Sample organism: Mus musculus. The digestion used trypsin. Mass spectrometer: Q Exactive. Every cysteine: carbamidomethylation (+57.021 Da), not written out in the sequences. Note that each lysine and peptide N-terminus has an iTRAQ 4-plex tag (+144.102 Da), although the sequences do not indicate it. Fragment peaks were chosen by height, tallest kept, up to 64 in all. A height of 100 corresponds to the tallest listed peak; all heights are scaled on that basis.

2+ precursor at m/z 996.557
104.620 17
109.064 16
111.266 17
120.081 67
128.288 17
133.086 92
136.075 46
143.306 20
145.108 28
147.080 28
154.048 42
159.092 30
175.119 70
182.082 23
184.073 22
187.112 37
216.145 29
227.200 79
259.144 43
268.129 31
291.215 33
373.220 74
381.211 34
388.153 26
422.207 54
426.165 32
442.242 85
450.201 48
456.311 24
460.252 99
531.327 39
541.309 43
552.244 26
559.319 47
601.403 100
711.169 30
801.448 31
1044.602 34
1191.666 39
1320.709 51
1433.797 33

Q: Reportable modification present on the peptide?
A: Modifications to report: none.

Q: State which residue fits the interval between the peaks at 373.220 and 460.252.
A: It works out to 87.032, which fits serine (S) (residue mass 87.032).

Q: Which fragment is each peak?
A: 175.12 [y1 +R] | 601.40 [y5] | 1044.60 [y9] | 1191.67 [y10 +F] | 1320.71 [y11 +E] | 1433.80 [y12 +I] | 373.22 [b2 +LD] | 460.25 [b3 +S] | 559.32 [b4 +V] | 801.45 [b6 +IE] | 442.24 [b3-H2O] | 541.31 [b4-H2O] | 531.33 [a4] | 120.08 [Imm-F] | 145.11 [intact tag]

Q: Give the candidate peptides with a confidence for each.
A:
- LDSVIEFSIQDSLLIR (99%)

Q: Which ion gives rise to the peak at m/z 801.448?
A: m/z: 801.448 | Ion: b6 | Description: the first 6 residues (LDSVIE), charge 1+

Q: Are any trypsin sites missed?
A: No site was missed.